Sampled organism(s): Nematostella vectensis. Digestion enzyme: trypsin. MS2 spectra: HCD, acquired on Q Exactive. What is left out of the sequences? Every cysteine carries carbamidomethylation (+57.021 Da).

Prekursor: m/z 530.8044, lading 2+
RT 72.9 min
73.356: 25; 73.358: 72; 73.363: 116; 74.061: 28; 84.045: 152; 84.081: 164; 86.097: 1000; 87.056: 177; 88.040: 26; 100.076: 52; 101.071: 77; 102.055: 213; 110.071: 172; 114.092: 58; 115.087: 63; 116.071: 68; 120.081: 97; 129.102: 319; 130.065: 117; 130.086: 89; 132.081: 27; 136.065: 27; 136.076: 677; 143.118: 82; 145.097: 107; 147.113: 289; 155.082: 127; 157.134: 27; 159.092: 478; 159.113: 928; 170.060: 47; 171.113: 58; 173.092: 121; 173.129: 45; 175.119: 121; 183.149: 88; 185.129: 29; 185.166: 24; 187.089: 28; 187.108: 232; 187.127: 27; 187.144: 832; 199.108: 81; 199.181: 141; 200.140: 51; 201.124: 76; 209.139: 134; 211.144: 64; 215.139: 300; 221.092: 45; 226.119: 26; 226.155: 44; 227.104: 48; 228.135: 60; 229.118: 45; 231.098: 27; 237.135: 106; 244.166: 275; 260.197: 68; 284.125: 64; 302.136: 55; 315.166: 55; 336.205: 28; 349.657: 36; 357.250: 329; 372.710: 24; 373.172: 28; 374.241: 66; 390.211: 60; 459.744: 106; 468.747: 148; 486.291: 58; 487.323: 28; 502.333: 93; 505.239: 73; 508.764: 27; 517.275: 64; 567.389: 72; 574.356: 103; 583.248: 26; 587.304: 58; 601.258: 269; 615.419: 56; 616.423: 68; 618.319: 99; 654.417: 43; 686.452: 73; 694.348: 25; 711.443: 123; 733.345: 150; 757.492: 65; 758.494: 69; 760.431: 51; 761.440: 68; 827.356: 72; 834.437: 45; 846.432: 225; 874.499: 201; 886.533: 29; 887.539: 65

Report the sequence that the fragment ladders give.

The precursor at m/z 530.8044 with charge 2+ has a neutral mass of 1059.594 Da.

y-ion series, C-terminus onward, starting at 19.018 (water plus a proton):
y1 147.113: +128.095 = K
y2 260.197: +113.084 = L/I
y3 357.250: +97.053 = P
y5 567.389: +210.139 = a gap, perhaps L/I + P
y6 654.417: +87.028 = S
y7 711.443: +57.026 = G
y8 874.499: +163.056 = Y
What is left from the last y ion to MH+: 186.10 = a gap, perhaps S + V

The steps fix (186.10 Da)YGS(210.139 Da)PLK, where a mass stands for residues that they leave open. Read L as L or I.

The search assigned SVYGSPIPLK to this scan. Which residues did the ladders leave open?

186.10: SV, 186.100 by calculation
210.139: PI, 210.137 by calculation
Whole peptide: calculated 1059.596 Da, measured 1059.594.

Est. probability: 99%
Identified fragments: imm(L/I) 86.097, a2 159.113, imm(Y) 136.076, y3 357.250, y1-H2O 129.102, y1 147.113, b2 187.108, y8 874.499, imm(K-NH3) 84.081, y7 711.443, y1-NH3 130.086, y5 567.389, y2 260.197, y6 654.417
Another precursor seems to contribute: AEREDPEWSLNIK [z=3] - y3 374.241, y4 487.323, y5 574.356, b5 601.258, y6 760.431, b7 827.356